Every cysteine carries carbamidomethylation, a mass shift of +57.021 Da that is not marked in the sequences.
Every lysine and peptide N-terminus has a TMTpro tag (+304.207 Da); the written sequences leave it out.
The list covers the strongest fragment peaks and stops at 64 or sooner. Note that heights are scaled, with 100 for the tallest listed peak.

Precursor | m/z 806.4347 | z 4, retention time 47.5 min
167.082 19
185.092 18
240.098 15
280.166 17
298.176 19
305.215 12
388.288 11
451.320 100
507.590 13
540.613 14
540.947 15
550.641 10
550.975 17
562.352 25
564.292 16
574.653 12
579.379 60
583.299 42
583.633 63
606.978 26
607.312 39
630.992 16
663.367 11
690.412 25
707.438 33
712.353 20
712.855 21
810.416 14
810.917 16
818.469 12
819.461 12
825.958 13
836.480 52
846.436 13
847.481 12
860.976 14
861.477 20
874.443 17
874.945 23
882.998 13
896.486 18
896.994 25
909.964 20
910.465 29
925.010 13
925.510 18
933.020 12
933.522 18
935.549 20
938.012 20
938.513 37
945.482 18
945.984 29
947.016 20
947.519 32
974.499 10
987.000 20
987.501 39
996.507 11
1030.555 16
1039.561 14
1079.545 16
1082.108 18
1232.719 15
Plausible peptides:
- RNS(ph)VERPAEPVAGAATPSLVEQQK: near certain, 99%
Calculated mass: 3221.7055 Da
Mass error: +1.3 ppm
Matched intensity: 77%
Bonds covered: 13 of 23
Protein match: Death-inducer obliterator 1 (DIDO1, Q9BTC0)
Neutral mass: 3221.710 Da
Assignments:
167.082 19 int PS-H2O
185.092 18 int PS
240.098 15 ?
280.166 17 int PSL-H2O
298.176 19 int PSL
305.215 12 intact tag
388.288 11 ?
451.320 100 y1
507.590 13 b10^3
540.613 14 b11^3
540.947 15 b11^3 iso1
550.641 10 ?
550.975 17 ?
562.352 25 y2-NH3
564.292 16 b12^3
574.653 12 ?
579.379 60 y2
583.299 42 b13^3
583.633 63 b13^3 iso1
606.978 26 b14^3
607.312 39 b14^3 iso1
630.992 16 ?
663.367 11 b9-H3PO4^2
690.412 25 y3-NH3
707.438 33 y3
712.353 20 b9^2
712.855 21 b9^2 iso1
810.416 14 b11^2
810.917 16 b11^2 iso1
818.469 12 y4-H2O
819.461 12 y4-NH3
825.958 13 ?
836.480 52 y4
846.436 13 ?
847.481 12 ?
860.976 14 b14-H3PO4^2
861.477 20 b14-H3PO4^2 iso1
874.443 17 b13^2
874.945 23 b13^2 iso1
882.998 13 ?
896.486 18 b15-H3PO4^2
896.994 25 b15-H3PO4^2 iso1
909.964 20 b14^2
910.465 29 b14^2 iso1
925.010 13 ?
925.510 18 ?
933.020 12 ?
933.522 18 ?
935.549 20 y5
938.012 20 ?
938.513 37 ?
945.482 18 b15^2
945.984 29 b15^2 iso1
947.016 20 b16-H3PO4^2
947.519 32 b16-H3PO4^2 iso1
974.499 10 ?
987.000 20 b16-H2O^2
987.501 39 b16-NH3^2
996.507 11 ?
1030.555 16 ?
1039.561 14 ?
1079.545 16 b18-NH3^2
1082.108 18 ?
1232.719 15 y8

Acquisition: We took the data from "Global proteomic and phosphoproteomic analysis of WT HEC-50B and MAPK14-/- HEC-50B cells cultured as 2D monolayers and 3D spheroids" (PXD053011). The sample under study is from Homo sapiens. Experimental condition: strain: HEC-50B; material: cells; time: 12 days culture; extract: phosphopeptides (Fe-NTA enrichment); mixed conditions: wild type and MAPK14 knockout, 2D monolayer and 3D spheroid; fraction: 3. The protease used was trypsin. The instrument was Orbitrap Exploris 480, and the fragmentation method was HCD.